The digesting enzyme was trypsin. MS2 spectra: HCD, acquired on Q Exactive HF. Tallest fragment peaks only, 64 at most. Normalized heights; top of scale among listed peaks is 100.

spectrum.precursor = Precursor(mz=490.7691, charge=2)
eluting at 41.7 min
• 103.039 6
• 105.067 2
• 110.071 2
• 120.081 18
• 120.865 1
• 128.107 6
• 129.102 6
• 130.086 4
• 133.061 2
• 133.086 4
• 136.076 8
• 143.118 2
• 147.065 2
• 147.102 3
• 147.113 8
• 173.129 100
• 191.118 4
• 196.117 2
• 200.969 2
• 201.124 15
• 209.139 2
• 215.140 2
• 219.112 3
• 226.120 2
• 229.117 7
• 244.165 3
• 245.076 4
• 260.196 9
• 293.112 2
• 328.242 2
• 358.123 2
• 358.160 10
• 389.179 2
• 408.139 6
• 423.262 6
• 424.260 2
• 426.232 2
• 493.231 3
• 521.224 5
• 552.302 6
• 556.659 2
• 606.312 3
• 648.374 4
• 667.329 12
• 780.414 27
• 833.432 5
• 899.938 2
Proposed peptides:
- SIIDEYLK: near certain
PTMs: none
Matched intensity: 71%
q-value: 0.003
Measured neutral mass: 979.524 Da
Specificity: one end was not made by the enzyme
Labelled peaks: y1-H2O 129.102, y1-NH3 130.086, imm Y 136.076, y1 147.113, a2 173.129, b2 201.124, internal-ID 229.117, internal-DE 245.076, y2 260.196, internal-EY 293.112, internal-IDE 358.160, internal-DEY 408.139, y3 423.262, internal-IDEY 521.224, y4 552.302, y5 667.329, y6 780.414